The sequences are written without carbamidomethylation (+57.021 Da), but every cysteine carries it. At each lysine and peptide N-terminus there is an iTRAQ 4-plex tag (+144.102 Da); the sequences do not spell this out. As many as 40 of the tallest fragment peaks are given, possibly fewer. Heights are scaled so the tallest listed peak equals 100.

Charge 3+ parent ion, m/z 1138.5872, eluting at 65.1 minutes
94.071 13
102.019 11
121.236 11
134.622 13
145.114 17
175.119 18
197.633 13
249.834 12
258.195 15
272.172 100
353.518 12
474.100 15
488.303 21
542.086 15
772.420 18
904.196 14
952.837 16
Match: IVMPPKPDENTAALWQQLADAQSSFDPR
Confidence: 0.60
Observed mass: 3412.740 Da
Fragment annotation: 175.119 -> y1+; 272.172 -> y2+; 258.195 -> b1+; 488.303 -> b3+

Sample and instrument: Sample conditions: organism: Helicobacter pylori. The digestion used trypsin.